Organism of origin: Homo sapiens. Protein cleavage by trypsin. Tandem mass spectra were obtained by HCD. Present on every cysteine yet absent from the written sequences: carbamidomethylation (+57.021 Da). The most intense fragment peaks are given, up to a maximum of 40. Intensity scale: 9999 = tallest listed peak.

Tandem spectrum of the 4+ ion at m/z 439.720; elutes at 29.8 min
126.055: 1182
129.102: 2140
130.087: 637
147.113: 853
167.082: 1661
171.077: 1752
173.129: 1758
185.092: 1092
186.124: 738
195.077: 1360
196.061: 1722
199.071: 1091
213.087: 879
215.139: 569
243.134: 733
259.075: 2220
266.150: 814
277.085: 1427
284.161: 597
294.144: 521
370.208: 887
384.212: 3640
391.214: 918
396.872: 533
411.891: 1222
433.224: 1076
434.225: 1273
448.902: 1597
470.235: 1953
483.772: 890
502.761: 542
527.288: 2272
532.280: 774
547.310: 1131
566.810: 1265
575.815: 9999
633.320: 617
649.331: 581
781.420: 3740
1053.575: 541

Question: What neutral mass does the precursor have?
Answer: 1754.851 Da, which is the difference m/z − 1.00728 multiplied by 4.

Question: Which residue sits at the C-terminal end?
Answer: That is lysine (K).

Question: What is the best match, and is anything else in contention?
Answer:
1) ESIEM(ox)PSGKPHLGTEK (99%)

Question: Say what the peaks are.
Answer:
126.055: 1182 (?)
129.102: 2140 (y1-18)
130.087: 637 (y1-17)
147.113: 853 (y1)
167.082: 1661 (internal PS-18)
171.077: 1752 (?)
173.129: 1758 (?)
185.092: 1092 (internal PS)
186.124: 738 (internal GK)
195.077: 1360 (?)
196.061: 1722 (?)
199.071: 1091 (b2-18)
213.087: 879 (?)
215.139: 569 (internal IE-28)
243.134: 733 (internal IE)
259.075: 2220 (internal EM(ox)-18)
266.150: 814 (?)
277.085: 1427 (internal EM(ox))
284.161: 597 (?)
294.144: 521 (?)
370.208: 887 (internal PSGK)
384.212: 3640 (y11^3)
391.214: 918 (y7^2)
396.872: 533 (?)
411.891: 1222 (?)
433.224: 1076 (y12^3)
434.225: 1273 (y4)
448.902: 1597 (?)
470.235: 1953 (?)
483.772: 890 (y9^2)
502.761: 542 (?)
527.288: 2272 (y10^2)
532.280: 774 (?)
547.310: 1131 (y5)
566.810: 1265 (y11-18^2)
575.815: 9999 (y11^2)
633.320: 617 (?)
649.331: 581 (y12^2)
781.420: 3740 (y7)
1053.575: 541 (y10)